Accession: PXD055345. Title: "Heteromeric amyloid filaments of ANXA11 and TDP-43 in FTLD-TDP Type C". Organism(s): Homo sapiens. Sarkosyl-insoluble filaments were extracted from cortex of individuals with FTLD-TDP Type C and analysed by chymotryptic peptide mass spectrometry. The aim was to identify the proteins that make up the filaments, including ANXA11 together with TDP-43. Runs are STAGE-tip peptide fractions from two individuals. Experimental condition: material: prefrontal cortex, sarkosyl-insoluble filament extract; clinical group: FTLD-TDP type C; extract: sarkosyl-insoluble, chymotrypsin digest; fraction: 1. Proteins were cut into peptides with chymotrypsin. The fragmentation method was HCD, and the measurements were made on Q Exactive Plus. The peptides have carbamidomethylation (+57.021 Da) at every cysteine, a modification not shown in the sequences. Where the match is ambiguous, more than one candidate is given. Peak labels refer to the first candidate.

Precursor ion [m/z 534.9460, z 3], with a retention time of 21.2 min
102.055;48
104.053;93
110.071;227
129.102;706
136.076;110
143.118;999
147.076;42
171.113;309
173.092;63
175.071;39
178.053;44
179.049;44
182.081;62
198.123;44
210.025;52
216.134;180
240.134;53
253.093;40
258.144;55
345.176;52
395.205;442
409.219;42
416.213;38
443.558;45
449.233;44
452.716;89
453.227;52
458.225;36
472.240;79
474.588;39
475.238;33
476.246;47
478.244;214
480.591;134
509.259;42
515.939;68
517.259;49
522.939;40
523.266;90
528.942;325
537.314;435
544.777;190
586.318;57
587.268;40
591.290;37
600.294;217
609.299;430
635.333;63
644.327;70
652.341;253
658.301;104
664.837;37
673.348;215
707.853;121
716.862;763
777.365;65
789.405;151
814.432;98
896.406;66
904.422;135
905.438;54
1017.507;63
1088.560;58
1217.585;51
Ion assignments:
y1 +Y: 182.08
y3 +RA: 409.22
y4 +K: 537.31
y5 +D: 652.34
y6 +H: 789.41
y6 2+: 395.21
y7 +D: 904.42
y7 2+: 452.72
y8 +I: 1017.51
y8 2+: 509.26
y9 2+ +A: 544.78
y10 +E: 1217.59
y10 2+: 609.30
y11 2+ +K: 673.35
y11 3+: 449.23
y12 2+ +S: 716.86
y12 3+: 478.24
y13 3+ +L: 515.94
b2 +GL: 171.11
b3 +S: 258.14
b6 +KEA: 586.32
b8 +ID: 814.43
b9 2+ +H: 476.25
y10-H2O 2+: 600.29
y11-NH3 2+: 664.84
y12-H2O 2+: 707.85
b3-H2O: 240.13
a2: 143.12
precursor-H2O 3+: 528.94
internal-SK-H2O: 198.12
internal-SK: 216.13
internal-DH: 253.09
internal-SKE: 345.18
internal-SKEA: 416.21
Imm-E: 102.06
Imm-H: 110.07
Imm-Y: 136.08
Hits:
#1 GLSKEAIDHDKRAY	99%
Mods: none
Calculated monoisotopic mass: 1601.8162 Da
Bond coverage: 12 of 13
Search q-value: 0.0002
From protein: Ribosomal protein S6 kinase alpha-2 (RPS6KA2, Q15349)
Protein positions: 204-217
Species: Homo sapiens
Observed mass: 1601.816 Da